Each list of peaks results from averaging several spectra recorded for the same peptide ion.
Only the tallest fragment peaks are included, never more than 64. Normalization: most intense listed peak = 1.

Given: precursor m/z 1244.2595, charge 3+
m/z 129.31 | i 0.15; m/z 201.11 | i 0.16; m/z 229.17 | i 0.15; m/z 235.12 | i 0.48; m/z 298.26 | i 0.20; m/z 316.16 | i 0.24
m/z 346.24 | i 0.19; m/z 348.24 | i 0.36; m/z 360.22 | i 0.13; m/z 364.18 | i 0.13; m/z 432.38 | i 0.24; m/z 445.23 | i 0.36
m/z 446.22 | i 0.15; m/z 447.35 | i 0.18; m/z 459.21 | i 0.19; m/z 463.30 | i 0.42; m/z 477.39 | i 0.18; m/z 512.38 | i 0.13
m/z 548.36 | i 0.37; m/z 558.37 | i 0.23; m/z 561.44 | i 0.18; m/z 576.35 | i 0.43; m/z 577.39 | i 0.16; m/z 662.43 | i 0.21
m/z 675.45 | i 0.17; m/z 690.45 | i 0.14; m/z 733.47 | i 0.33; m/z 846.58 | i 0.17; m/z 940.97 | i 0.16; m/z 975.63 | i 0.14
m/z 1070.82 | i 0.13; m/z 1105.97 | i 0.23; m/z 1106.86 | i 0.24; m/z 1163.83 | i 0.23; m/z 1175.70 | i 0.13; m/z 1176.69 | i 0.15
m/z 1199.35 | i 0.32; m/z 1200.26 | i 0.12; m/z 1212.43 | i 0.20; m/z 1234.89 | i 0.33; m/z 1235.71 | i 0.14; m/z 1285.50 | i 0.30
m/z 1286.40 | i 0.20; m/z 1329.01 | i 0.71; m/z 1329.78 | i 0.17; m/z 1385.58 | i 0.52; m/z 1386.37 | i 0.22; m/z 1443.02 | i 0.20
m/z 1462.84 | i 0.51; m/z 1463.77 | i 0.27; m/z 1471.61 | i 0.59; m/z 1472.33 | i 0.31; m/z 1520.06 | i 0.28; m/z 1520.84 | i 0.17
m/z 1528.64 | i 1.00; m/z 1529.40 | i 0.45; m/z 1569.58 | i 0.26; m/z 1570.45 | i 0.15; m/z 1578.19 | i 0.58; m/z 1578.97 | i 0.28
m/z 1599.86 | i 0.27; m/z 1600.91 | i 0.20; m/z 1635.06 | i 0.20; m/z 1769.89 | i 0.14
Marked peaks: 432.38: y3, 561.44: y4, 662.43: y5, 733.47: y6, 846.58: y7, 975.63: y8, 1175.70: y10, 1462.84: y13, 1599.86: y14, 1769.89: y16, 1106.86: y20++, 1199.35: y22++, 1234.89: y23++, 1329.01: y25++, 1385.58: y26++, 1471.61: y28++, 1528.64: y29++, 1578.19: y30++, 1635.06: y31++, 229.17: b2, 316.16: b3, 463.30: b4, 576.35: b5, 675.45: b6, 1163.83: b23++, 1569.58: y30-H2O++, 298.26: b3-H2O, 445.23: b4-H2O, 558.37: b5-H2O, 548.36: a5, 446.22: b4-H2O M+1, 577.39: b5 M+1, 1463.77: y13 M+1, 1600.91: y14 M+1
Ranking: {"VESM[+15.9949]IVNGDLSTAADALEQ[+0.9840]GLHGTEAEEIATEWVK": "favoured, 75%", "VESM[+15.9949]IVN[+0.9840]GDLSTAADALEQGLHGTEAEEIATEWVK": "outside chance, 20%"}
Too few site-determining ions to place the modification firmly.

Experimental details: Organism(s): Zea mays. Fragmentation: HCD. The fragment scans are low resolution (about ±0.5 m/z).